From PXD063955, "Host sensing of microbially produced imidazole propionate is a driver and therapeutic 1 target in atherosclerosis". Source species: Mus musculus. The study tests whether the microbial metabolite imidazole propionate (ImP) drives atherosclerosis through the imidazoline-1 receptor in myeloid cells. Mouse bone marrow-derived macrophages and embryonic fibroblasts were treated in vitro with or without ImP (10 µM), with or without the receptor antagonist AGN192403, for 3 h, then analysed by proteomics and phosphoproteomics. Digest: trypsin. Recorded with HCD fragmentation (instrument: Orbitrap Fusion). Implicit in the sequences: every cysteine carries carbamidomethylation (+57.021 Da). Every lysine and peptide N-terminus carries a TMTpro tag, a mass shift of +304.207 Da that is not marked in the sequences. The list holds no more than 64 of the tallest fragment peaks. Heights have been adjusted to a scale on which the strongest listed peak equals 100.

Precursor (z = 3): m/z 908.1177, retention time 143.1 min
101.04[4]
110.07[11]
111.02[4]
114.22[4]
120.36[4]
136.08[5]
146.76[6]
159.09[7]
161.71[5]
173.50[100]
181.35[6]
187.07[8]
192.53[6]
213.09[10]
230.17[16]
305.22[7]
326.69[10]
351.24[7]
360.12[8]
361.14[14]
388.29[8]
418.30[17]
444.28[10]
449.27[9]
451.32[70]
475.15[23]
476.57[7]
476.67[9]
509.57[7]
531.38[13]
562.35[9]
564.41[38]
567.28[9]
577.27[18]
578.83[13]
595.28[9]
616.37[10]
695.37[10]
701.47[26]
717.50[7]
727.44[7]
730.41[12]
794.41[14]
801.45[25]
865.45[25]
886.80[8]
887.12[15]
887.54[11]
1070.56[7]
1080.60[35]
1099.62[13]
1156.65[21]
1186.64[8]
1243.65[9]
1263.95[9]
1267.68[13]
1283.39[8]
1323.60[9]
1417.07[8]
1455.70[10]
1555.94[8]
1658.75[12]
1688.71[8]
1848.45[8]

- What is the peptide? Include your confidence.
  #1 M[Oxidation]DINAPDM[Oxidation]DVQGPDWHLK, firm, 99%

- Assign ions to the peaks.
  {"451.32": "y1", "564.41": "y2", "701.47": "y3", "351.24": "y3^2", "887.54": "y4", "444.28": "y4^2", "1099.62": "y6", "1156.65": "y7", "578.83": "y7^2", "567.28": "b2", "794.41": "b4", "865.45": "b5", "1267.68": "y8-NH3", "616.37": "b3-CH4SO", "730.41": "b4-CH4SO", "801.45": "b5-CH4SO", "360.12": "PDM[Oxidation] internal", "475.15": "PDM[Oxidation]D internal", "110.07": "Imm-H", "159.09": "Imm-W", "305.22": "cleaved tag"}

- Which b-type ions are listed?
  b2, b4 and b5.

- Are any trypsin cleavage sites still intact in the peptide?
  No missed cleavages.

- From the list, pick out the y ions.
  y1, y2, y3, y4, y6 and y7.

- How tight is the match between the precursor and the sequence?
  Computed m/z 908.1202, giving -2.8 ppm error.